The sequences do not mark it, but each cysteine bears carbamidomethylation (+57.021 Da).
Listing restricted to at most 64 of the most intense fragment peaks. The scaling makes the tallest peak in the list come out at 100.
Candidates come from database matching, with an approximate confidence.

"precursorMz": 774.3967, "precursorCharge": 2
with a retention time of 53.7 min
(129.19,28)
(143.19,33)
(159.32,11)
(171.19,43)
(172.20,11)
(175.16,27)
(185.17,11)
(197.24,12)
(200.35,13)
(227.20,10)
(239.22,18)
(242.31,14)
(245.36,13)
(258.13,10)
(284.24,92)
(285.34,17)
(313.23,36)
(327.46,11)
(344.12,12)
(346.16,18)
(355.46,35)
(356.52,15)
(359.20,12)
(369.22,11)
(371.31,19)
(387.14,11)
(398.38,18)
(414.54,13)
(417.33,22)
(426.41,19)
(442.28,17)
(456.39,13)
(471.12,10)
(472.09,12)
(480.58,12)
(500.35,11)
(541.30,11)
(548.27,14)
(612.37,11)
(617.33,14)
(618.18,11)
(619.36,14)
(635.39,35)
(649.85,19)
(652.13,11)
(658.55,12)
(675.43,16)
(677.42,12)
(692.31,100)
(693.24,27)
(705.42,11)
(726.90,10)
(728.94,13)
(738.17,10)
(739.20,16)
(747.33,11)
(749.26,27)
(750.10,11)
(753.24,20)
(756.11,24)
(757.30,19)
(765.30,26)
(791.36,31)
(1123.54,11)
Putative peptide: GILAADESVGSMAK[Carbamyl]R
Probability correct: 0.90
Runners-up: none found
Monoisotopic mass: 1546.7773 Da; Bond coverage: 12 of 14; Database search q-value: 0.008; Source protein: Fructose-bisphosphate aldolase C (Aldoc, P05063); Species: Mus musculus; Measured neutral mass: 1546.779 Da
Peak identities:
- y1, 175.16
- y2, 346.16
- y3, 417.33
- y4, 548.27
- y5, 635.39
- y6, 692.31
- y7, 791.36
- b2, 171.19
- b3, 284.24
- b4, 355.46
- b5, 426.41
- b6, 541.30
- y5-18, 617.33
- y6-17, 675.43
- a2, 143.19
- a5, 398.38
- precursor-18^2, 765.30
- y6+i, 693.24

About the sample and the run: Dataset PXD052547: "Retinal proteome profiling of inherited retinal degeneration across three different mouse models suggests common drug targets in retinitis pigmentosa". The specimen is from Mus musculus. Conditions of this sample: material: retina; genotype: RhoP23H/WT heterozygous; health: retinitis pigmentosa model (autosomal dominant). Digestion was done with trypsin. These are HCD spectra acquired on Orbitrap Fusion Lumos. Fragment masses are of low resolution, good to about 0.5 m/z.